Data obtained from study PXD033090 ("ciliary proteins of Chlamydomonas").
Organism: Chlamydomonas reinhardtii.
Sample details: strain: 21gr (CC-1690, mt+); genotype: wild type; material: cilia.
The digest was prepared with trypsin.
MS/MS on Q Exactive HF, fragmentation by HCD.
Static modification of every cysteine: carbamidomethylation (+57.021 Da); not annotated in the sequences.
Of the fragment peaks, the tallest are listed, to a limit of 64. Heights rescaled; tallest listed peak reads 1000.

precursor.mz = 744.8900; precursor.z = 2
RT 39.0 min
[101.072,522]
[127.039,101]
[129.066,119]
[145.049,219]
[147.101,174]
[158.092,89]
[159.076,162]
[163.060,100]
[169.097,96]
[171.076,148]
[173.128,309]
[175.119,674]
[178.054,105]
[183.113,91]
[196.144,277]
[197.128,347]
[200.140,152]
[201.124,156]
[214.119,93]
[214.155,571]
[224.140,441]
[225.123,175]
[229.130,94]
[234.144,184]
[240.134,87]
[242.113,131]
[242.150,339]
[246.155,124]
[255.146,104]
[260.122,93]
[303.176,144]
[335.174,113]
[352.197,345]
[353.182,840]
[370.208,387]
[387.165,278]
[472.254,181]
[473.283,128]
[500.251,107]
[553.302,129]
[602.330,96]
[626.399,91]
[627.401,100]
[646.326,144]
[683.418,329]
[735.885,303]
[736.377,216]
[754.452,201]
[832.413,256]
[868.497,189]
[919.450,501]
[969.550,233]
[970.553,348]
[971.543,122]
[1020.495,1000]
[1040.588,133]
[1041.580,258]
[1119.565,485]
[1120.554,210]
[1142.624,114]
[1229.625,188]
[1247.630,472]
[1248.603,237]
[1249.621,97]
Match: QLQVTSTEEQVAR, high
Mods: none | Precursor mass error: +5.0 ppm | Cleavages seen: 9 of 12 | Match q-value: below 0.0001 | Precursor neutral mass: 1487.765 Da | Residues whose order the peaks leave open: Q1-L2, T7-E8, Q10-V11
Assigned peaks: 101.07: a1, 158.09: y1-NH3, 173.13: int(VT-CO), 175.12: y1, 183.11: int(VT-H2O), 201.12: int(VT), 214.16: a2, 224.14: b2-H2O, 225.12: b2-NH3, 229.13: y2-NH3, 242.15: b2, 246.16: y2, 352.20: b3-H2O, 353.18: b3-NH3, 370.21: b3, 473.28: y4, 553.30: b5-NH3, 602.33: y5, 735.89: parent-H2O²⁺, 736.38: parent-NH3²⁺, 832.41: y7, 919.45: y8, 1020.50: y9, 1119.57: y10, 1229.63: y11-H2O, 1247.63: y11